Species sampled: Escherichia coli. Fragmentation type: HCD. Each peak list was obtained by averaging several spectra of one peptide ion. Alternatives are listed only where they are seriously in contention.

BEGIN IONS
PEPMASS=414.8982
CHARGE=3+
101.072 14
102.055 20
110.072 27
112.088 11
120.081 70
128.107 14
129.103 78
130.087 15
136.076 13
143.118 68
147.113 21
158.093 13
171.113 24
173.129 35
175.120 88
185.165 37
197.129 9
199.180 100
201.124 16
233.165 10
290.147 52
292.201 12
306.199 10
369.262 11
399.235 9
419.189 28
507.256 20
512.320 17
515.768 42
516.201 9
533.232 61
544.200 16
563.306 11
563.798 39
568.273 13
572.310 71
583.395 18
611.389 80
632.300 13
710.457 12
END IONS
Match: VIRLEVNEDR
Estimated probability: 99%
Modifications: none | Calculated monoisotopic mass: 1241.6728 Da | Intensity explained: 56% | Protein: Chaperone protein ClpB (clpB, P63284)
Fragment matches:
y1 175.120
y2 290.147
y3 419.189
y4 533.232
y5 632.300
y8 2+ 515.768
y9 2+ 572.310
b3 369.262
b5 611.389
b5 2+ 306.199
b6 710.457
y1-NH3 158.093
y4-NH3 516.201
y8-NH3 2+ 507.256
y9-H2O 2+ 563.306
y9-NH3 2+ 563.798
b4-NH3 2+ 233.165
a2 185.165
a5 583.395
int RLE 399.235
int IRLE 512.320
immonium E 102.055
immonium R-NH3 112.088